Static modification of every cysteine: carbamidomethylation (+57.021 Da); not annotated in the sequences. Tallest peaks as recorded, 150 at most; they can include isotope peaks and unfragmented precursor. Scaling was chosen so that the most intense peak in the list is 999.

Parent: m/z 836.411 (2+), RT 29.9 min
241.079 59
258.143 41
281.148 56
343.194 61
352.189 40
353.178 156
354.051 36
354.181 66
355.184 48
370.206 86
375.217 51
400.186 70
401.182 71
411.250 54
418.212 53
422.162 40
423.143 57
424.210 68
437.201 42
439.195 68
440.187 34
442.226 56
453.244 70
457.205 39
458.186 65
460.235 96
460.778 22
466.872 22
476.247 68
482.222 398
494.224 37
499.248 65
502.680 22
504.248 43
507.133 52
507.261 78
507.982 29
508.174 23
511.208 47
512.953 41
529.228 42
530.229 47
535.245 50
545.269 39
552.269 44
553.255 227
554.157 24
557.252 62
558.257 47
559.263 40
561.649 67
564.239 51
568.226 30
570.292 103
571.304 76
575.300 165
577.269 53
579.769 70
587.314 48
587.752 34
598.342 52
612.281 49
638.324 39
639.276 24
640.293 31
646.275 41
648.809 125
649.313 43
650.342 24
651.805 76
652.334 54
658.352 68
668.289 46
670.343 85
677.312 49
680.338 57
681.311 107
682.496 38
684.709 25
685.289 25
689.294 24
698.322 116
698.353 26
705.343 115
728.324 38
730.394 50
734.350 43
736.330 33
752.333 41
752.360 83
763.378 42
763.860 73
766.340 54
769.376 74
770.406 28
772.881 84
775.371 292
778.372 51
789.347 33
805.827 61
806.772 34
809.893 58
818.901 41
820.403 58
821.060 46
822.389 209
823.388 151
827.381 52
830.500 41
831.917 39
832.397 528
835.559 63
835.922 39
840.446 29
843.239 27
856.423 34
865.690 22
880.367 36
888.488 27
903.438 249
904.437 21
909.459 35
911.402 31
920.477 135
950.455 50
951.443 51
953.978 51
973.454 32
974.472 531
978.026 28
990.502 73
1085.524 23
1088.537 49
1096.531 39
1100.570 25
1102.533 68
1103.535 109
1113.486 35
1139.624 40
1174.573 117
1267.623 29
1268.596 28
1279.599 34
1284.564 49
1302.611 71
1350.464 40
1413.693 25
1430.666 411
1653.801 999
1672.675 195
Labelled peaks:
375.217,y3+ +VEK
575.300,y5+ +AE
775.371,y7+ +AE
832.397,y8+ +G
903.438,y9+ +A
974.472,y10+ +A
1102.533,y11+ +Q
1302.611,y13+ +EA
651.805,y13++
1430.666,y14+ +Q
370.206,b3+ +QLQ
499.248,b4+ +E
570.292,b5+ +A
698.353,b6+ +Q
769.376,b7+ +A
258.143,y2-H2O+
763.378,y15-H2O++
763.860,y15-NH3++
352.189,b3-H2O+
353.178,b3-NH3+
482.222,b4-NH3+
552.269,b5-H2O+
553.255,b5-NH3+
680.338,b6-H2O+
681.311,b6-NH3+
752.360,b7-NH3+
822.389,b8-H2O+
950.455,b10-H2O+
951.443,b10-NH3+
1279.599,b13-H2O+
670.343,a6+
442.226,internal LQEA
354.181,b3-NH3+ 13C
823.388,b8-H2O+ 13C
904.437,y9+ 13C
Best match: QLQEAQAAGAEAEVEK (confident, 99%)
Mods: none | Measured neutral mass: 1670.807 Da | Order taken from the database: Q1-L2, A10-E11, A12-E13, V14-K16

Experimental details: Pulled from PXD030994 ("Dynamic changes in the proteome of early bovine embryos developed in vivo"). The sample was obtained from Bos taurus. The enzyme used for digestion was trypsin. Data were collected on timsTOF Pro.